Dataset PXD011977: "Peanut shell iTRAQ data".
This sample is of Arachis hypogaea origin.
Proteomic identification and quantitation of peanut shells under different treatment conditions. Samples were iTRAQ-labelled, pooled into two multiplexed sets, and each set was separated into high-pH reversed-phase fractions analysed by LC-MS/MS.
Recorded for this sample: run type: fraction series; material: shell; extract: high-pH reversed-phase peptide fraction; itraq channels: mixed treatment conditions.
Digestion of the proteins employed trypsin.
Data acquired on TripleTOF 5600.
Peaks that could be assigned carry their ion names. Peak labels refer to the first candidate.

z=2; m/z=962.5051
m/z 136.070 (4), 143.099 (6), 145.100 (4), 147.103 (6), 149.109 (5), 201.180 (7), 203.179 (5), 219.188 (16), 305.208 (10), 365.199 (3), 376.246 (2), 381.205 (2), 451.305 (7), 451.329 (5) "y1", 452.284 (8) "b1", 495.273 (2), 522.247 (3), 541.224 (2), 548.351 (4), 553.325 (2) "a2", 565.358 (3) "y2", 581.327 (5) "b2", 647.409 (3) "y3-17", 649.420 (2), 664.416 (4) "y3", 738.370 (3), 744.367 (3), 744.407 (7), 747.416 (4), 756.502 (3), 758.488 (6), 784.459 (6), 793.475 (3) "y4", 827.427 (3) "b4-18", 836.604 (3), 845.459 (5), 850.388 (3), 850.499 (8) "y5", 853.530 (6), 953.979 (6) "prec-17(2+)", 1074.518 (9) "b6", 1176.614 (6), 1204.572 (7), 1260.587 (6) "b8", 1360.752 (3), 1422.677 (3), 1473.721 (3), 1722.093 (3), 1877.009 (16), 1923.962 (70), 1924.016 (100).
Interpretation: [iTRAQ8plex]-FEYTNDGEVNK[iTRAQ8plex] (prob. 0.90)
PTMs: an iTRAQ 8-plex tag on the N-terminus and an iTRAQ 8-plex tag on K11
Elemental formula: C71[13C]14H130N20[15N]2O28
Calculated mass: 1922.9835 Da
Explained intensity: 16%